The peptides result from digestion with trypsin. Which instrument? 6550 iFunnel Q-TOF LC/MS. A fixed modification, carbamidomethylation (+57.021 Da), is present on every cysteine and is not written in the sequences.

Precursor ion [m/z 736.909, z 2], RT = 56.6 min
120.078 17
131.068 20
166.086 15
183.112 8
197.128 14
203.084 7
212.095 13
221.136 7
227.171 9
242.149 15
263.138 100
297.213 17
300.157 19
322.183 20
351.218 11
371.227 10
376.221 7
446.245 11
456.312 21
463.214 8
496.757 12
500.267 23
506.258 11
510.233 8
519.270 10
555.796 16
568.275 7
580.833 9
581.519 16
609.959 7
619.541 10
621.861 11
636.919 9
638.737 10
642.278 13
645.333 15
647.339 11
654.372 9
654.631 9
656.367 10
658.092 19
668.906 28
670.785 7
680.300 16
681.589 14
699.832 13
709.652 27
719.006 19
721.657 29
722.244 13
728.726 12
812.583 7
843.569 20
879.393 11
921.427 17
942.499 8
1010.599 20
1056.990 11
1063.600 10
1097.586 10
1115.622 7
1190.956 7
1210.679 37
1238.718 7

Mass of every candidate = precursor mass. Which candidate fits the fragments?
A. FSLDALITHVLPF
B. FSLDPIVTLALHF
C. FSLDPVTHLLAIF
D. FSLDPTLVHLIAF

The answer is A, FSLDALITHVLPF.

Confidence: 0.99
Explained peaks: F immonium (120.078), y1 (166.086), y2 (263.138), LDA internal (300.157), y3 (376.221), b4 (463.214), b6 (647.339), b12^2 (654.372), y9 (1010.599), b10 (1097.586), b11 (1210.679), y11 (1238.718)